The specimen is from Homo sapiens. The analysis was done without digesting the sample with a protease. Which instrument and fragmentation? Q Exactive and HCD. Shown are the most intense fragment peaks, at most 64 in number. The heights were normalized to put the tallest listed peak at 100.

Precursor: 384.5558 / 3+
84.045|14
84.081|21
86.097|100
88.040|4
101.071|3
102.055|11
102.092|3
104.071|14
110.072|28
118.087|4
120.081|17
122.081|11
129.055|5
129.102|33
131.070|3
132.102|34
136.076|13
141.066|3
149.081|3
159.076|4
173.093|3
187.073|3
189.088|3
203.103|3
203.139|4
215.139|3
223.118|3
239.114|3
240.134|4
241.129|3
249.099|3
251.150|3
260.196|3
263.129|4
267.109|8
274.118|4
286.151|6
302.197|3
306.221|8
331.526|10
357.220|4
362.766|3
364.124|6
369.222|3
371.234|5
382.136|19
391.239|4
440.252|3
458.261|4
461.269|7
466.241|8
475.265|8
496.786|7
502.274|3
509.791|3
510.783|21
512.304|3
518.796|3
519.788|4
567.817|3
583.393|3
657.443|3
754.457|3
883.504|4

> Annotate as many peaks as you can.
132.102: y1, 203.139: y2, 657.443: y6, 267.109: b2, 382.136: b3, 475.265: b8++, 510.783: b9++, 249.099: b2-H2O, 364.124: b3-H2O, 502.274: b9-NH3++, 239.114: a2, 84.045: imm E-H2O, 84.081: imm K-NH3, 86.097: imm L/I, 88.040: imm D, 102.055: imm E, 110.072: imm H

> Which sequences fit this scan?
HEDIKRGLAL (99%)

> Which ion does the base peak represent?
The peak at m/z 86.097 is imm L/I: the immonium ion of leucine or isoleucine.

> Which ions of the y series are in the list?
y1, y2 and y6.

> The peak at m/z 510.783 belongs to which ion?
m/z 510.783 corresponds to b9++, i.e. the first 9 residues (HEDIKRGLA), charge 2+.

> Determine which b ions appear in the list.
b2, b3, b8 and b9.